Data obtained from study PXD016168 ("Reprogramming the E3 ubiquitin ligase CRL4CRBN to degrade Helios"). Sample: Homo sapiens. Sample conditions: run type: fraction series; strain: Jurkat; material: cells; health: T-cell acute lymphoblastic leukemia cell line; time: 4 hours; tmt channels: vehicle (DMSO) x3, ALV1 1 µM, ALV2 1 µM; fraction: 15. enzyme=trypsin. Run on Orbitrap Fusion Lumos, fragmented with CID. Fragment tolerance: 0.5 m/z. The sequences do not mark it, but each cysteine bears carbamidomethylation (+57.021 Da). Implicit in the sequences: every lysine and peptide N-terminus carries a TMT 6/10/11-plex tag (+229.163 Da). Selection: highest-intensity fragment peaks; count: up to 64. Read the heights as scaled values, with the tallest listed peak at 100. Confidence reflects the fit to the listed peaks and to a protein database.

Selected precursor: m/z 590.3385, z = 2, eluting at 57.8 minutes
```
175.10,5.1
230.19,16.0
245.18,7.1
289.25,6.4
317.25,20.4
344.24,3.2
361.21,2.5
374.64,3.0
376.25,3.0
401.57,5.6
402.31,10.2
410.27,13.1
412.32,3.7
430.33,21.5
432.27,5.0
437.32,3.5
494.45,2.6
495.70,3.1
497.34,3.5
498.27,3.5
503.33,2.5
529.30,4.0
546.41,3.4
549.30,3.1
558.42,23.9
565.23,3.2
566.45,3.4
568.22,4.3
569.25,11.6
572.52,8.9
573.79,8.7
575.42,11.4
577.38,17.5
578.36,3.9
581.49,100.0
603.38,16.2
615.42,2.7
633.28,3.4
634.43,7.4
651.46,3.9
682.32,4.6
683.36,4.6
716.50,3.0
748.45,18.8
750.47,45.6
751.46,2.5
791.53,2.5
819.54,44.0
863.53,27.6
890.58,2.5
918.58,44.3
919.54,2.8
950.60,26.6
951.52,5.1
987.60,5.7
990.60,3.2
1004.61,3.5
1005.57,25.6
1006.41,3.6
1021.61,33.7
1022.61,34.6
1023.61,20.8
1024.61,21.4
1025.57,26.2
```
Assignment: SIFGNAVSR
How sure: high, 99%
Alternatives: n/a
PTMs: only the fixed ones
Molecular formula: C49[13C]4H87N14[15N]O15
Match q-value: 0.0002
Source protein: DNA mismatch repair protein Mlh1 (MLH1, P40692)
Residues: 218-226
Measured neutral mass: 1178.662 Da
Peak assignments: [(175.10, "y1"), (361.21, "y3"), (546.41, "y5"), (603.38, "y6"), (750.47, "y7"), (863.53, "y8"), (317.25, "b1"), (430.33, "b2"), (577.38, "b3"), (634.43, "b4"), (748.45, "b5"), (819.54, "b6"), (918.58, "b7"), (1005.57, "b8"), (245.18, "y2-NH3"), (344.24, "y3-NH3"), (529.30, "y5-NH3"), (412.32, "b2-H2O"), (987.60, "b8-H2O"), (289.25, "a1"), (402.31, "a2"), (791.53, "a6"), (890.58, "a7"), (581.49, "prec-H2O++"), (578.36, "b3 isotope"), (751.46, "y7 isotope"), (919.54, "b7 isotope"), (1006.41, "b8 isotope")]